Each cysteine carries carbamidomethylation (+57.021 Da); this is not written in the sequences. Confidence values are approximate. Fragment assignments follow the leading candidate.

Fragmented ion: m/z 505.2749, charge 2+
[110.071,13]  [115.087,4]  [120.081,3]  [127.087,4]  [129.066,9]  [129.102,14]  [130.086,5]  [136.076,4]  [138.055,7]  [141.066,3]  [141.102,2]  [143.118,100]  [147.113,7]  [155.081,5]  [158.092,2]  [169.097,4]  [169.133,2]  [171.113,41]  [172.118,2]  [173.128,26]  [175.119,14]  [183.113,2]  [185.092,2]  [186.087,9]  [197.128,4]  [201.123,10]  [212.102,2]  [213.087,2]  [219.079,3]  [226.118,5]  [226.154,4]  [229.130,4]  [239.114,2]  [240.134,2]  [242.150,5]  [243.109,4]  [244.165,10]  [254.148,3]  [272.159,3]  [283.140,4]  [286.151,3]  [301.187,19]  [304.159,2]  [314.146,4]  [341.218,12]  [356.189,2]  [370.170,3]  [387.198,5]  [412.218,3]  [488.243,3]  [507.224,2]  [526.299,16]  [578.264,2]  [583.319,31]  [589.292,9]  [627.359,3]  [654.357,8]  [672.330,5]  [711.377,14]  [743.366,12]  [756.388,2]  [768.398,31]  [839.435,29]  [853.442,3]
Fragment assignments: y1 147.113; y2 244.165; y3 301.187; y5 526.299; y6 583.319; y7 654.357; y8 711.377; y9 768.398; y10 839.435; b2 171.113; b3 242.150; b5 356.189; y1-H2O 129.102; y1-NH3 130.086; y2-H2O 226.154; y4-NH3 412.218; a2 143.118; internal-GP-CO 127.087; internal-AG 129.066; internal-GP 155.081; internal-QG-CO 158.092; internal-QG 186.087; internal-PQ 226.118; internal-GGAG 243.109; internal-GPQ 283.140; b2 13C 172.118
Candidates: {"GIAGGAGPQGPK": "firm, 99%"}
Calculated monoisotopic mass: 1008.5352 Da; Bond coverage: 9 of 11; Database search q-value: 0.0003

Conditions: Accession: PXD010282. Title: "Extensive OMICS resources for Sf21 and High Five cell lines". The study's record names Spodoptera frugiperda and Trichoplusia ni. The sample: strain: Sf21; material: cells; extract: tryptic peptides, high pH reversed-phase prefractionated; method: MaxQuant Andromeda peak list, HCD FTMS. The digesting enzyme was trypsin. Peaks come from MaxQuant's processed lists, in which most multiply charged fragments are given as 1+.